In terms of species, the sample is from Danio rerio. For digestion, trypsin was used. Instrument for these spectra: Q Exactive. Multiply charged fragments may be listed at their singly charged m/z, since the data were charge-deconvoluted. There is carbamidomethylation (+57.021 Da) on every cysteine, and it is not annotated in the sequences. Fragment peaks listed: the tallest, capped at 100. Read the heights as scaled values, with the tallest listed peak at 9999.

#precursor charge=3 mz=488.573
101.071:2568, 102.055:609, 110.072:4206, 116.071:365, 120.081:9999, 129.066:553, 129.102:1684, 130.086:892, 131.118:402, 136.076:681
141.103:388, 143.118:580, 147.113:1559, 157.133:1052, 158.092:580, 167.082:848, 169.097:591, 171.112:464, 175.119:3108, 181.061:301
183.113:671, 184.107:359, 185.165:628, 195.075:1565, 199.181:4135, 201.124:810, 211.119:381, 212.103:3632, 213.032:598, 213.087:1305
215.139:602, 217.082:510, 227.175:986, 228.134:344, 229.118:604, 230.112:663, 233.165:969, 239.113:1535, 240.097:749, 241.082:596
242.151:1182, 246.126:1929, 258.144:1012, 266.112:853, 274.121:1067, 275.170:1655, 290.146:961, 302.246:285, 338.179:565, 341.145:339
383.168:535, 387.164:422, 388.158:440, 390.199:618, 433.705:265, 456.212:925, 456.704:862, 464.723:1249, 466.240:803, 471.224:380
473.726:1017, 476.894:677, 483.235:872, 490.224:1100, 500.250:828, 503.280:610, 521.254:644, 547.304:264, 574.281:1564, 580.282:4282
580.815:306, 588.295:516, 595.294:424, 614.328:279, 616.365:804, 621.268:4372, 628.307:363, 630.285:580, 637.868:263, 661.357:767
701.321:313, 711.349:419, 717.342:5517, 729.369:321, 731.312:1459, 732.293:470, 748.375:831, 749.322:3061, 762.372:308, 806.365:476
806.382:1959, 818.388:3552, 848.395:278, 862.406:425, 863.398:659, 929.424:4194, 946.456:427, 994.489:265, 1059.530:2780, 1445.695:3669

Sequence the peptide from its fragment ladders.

The precursor has m/z 488.573 and charge 3+, which gives a neutral mass of 1462.697 Da.

y series, reading in from the C-terminus, initial value water plus a proton (19.018):
y1 175.119: +156.101 = R
y2 338.179: +163.060 = Y
y3 466.240: +128.061 = Q
y4 580.282: +114.042 = N
y5 717.342: +137.060 = H
y6 818.388: +101.046 = T
y7 946.456: +128.068 = Q
y8 1059.530: +113.074 = L/I
Intact peptide (MH+) less the final y ion: 404.17 = a gap, left open

That gives [404.17]LQTHNQYR; these steps do not settle the rest. Each L may be isoleucine.

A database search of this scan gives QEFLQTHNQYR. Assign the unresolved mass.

QEF accounts for the 404.17 gap (calc. 404.170).
Peptide mass: 1462.695 Da (calculated).

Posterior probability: 0.99
Fragment matches: 101.071 = a1; 102.055 = imm. E; 110.072 = imm. H; 120.081 = imm. F; 136.076 = imm. Y; 158.092 = y1-NH3; 175.119 = y1; 211.119 = int TH-CO; 230.112 = a2; 239.113 = int TH; 240.097 = b2-H2O; 241.082 = b2-NH3; 242.151 = int LQ; 338.179 = y2; 387.164 = b3-H2O; 390.199 = int EFL; 433.705 = b7-H2O(2+); 464.723 = y7-H2O(2+); 466.240 = y3; 473.726 = y7(2+); 500.250 = b4-H2O; 580.282 = y4; 595.294 = y9-NH3(2+); 628.307 = b5-H2O; 717.342 = y5; 818.388 = y6; 929.424 = y7-NH3; 946.456 = y7; 1059.530 = y8